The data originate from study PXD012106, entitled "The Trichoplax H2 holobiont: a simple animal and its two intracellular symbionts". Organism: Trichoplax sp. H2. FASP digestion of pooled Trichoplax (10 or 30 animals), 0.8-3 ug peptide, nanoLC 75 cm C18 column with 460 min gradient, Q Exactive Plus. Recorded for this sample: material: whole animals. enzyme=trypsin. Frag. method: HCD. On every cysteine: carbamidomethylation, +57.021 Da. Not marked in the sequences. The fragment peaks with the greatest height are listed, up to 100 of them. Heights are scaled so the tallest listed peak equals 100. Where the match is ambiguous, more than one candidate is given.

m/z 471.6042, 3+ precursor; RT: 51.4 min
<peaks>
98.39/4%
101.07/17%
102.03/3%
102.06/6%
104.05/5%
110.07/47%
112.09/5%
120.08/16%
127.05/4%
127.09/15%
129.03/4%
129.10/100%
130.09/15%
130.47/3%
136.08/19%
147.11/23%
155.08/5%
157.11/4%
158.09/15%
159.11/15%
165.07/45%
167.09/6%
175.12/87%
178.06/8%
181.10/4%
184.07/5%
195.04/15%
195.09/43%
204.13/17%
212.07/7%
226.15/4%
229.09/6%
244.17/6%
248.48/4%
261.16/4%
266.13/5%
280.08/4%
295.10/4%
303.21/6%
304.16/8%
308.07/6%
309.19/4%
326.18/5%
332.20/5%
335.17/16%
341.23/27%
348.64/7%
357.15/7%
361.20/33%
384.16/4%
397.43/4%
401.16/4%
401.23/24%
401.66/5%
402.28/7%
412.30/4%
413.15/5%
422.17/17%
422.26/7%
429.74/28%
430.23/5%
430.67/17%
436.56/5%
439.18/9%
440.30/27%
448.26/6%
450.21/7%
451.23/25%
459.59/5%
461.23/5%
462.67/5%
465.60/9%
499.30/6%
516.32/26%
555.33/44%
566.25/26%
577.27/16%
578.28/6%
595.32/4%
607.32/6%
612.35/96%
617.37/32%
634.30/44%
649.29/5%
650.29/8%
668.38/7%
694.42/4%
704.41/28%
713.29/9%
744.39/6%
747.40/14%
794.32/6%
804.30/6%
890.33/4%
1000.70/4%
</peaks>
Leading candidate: RALVDGPSTNVKR
Certainty: very high, 99%
Not ruled out: none found
Modified residues: none; Monoisotopic mass: 1411.7896 Da; Share of listed intensity explained: 35%; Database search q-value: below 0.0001; Protein: Large ribosomal subunit protein eL14 (TRIADDRAFT_37572, B3RVP0); Observed mass: 1411.791 Da
Peak annotations:
y1 175.12
y2 303.21
y3 402.28
y4 516.32
y5 617.37
y5²⁺ 309.19
y6 704.41
y7²⁺ 401.23
y8²⁺ 429.74
b3 341.23
b4 440.30
b5 555.33
b6 612.35
y1-H2O 157.11
y1-NH3 158.09
y4-NH3 499.30
b6-NH3 595.32
a4 412.30
prec-H2O³⁺ 465.60
imm(R-NH3) 112.09